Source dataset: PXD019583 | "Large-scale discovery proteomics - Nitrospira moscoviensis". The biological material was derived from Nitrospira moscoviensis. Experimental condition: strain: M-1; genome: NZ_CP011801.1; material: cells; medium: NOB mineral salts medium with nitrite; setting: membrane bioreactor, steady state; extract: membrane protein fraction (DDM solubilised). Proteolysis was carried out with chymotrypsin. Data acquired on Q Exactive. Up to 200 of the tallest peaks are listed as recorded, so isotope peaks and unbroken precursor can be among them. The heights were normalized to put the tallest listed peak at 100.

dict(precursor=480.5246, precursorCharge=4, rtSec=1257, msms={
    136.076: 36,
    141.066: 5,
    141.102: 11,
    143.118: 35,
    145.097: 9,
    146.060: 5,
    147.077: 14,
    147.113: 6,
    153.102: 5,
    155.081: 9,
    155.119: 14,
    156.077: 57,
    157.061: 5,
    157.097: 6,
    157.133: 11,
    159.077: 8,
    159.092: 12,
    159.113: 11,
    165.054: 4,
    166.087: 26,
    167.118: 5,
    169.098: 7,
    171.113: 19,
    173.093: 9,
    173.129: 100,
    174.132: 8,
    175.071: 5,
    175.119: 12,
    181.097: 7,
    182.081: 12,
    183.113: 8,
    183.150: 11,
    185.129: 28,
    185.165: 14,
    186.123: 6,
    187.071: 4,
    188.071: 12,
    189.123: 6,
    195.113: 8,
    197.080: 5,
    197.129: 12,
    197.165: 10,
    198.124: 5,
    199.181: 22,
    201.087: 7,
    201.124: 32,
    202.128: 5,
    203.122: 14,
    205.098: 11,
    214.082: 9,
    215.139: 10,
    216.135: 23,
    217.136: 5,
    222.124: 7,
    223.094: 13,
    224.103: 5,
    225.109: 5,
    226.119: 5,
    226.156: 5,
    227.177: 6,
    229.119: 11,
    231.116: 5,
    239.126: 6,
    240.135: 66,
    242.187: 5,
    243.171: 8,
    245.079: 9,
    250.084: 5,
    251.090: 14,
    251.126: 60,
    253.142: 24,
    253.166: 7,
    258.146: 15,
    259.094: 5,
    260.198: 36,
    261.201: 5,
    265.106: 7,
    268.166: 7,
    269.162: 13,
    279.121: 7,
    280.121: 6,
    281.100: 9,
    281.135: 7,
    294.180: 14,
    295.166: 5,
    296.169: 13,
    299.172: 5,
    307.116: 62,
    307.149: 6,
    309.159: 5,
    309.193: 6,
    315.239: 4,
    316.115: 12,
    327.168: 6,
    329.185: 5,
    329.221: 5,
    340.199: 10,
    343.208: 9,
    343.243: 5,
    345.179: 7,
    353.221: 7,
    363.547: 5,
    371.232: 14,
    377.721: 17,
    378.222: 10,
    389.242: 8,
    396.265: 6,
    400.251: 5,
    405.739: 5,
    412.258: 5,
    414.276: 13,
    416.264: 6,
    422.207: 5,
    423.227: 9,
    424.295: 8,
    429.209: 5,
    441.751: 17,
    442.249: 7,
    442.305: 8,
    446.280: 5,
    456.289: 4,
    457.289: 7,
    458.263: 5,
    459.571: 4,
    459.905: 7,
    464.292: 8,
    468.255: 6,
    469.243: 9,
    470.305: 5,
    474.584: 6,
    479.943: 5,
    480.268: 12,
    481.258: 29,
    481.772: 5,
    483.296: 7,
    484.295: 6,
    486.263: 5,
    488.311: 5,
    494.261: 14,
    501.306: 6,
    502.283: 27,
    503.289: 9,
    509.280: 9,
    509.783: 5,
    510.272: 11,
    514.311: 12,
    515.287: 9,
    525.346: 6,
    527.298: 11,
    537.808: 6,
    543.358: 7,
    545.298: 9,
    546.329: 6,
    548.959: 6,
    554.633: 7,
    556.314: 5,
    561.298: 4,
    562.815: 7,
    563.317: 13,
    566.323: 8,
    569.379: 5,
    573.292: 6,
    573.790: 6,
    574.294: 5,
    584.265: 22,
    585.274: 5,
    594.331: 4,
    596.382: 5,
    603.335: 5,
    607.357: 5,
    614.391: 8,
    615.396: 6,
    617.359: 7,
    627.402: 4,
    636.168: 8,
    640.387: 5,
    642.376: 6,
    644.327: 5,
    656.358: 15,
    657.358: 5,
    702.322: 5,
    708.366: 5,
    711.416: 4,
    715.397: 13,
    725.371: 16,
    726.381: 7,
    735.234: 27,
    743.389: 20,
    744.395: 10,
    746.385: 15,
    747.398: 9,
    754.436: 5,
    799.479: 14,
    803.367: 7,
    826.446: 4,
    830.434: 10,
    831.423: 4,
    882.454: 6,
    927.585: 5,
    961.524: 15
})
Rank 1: SIKITASSGLSKEEVEKL, probability 0.98
Modifications: none; Chemical formula: C83H147N21O30; Calculated monoisotopic mass: 1918.0623 Da; Mass error: +3.7 ppm; Share of listed intensity explained: 15%; Source protein: Chaperone protein DnaK (dnaK, A0A0K2GDF1); Protein positions: 493-510; Protein's organism: Nitrospira moscoviensis; Observed mass: 1918.069 Da; Order not shown by the fragments: S1-I2, S11-E13, K17-L18
Fragment ions: 173.129 a(2), 260.198 y(2), 201.124 b(2), 961.524 y(8), 371.232 y(3)-H2O, 442.305 b(4), 174.132 a(2)+i, 243.171 y(2)-NH3, 614.391 b(6), 389.242 y(3), 566.323 y(10)²⁺, 424.295 b(4)-H2O, 183.113 b(2)-H2O, 543.358 b(5), 617.359 y(5), 537.808 y(9)²⁺, 615.396 b(6)+i, 525.346 b(5)-H2O, 261.201 y(2)+i, 242.187 y(2)-H2O, 488.311 y(4), 329.221 b(3), 470.305 y(4)-H2O, 202.128 b(2)+i, 596.382 b(6)-H2O